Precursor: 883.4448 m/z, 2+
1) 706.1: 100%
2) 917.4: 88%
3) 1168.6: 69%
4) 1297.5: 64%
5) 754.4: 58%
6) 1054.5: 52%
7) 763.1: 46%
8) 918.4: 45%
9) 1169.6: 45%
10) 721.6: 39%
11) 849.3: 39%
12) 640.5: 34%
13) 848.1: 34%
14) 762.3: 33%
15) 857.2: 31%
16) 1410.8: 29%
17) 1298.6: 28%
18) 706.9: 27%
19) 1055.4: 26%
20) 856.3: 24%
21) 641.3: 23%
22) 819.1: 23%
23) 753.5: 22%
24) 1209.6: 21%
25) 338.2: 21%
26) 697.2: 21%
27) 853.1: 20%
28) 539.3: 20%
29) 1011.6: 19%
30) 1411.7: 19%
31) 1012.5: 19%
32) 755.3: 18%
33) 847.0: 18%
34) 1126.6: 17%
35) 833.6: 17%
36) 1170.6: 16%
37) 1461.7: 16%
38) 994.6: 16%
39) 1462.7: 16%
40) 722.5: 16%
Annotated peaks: b3-H2O 338.2, y5 539.3, y6 640.5, y12 2+ 706.1, y13-H2O 2+ 753.5, y7 754.4, y7 13C 755.3, y13 2+ 762.3, y14 2+ 819.1, b7 849.3, y8 917.4, y8 13C 918.4, b8-H2O 994.6, y9 1054.5, y9 13C 1055.4, b9 1126.6, y10 1168.6, y10 13C 1169.6, b10-H2O 1209.6, y11 1297.5, y11 13C 1298.6, y12 1410.8, y12 13C 1411.7, b12 1461.7, b12 13C 1462.7
Suggested sequence: ELILENHYNTYASAK
Assignment confidence: confident
Next best: -
Cleavages seen: 11 of 14 | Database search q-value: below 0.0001 | Protein: Fibroblast growth factor 7 (FGF7, P21781) | Residues: 141-155 | Species: Homo sapiens | Measured neutral mass: 1764.875 Da | Order not shown by the fragments: Y11-A12, S13-K15

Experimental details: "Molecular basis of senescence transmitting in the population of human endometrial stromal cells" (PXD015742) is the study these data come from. The analysed material came from Homo sapiens. The study asks whether senescent human endometrial stromal cells transmit senescence to young cells through secreted factors. Conditioned media from young control cells and from H2O2-induced senescent cells were compared by shotgun secretome proteomics. The sample: strain: endometrial stromal cells from menstrual blood; material: conditioned medium (secretome); treatment: untreated (young control); medium: serum-free DMEM/F12, 16 h conditioning. Peptides were generated by digestion with trypsin. What were the spectra measured on? LTQ Orbitrap Velos. Low-resolution MS/MS; allow 0.5 m/z on fragment masses.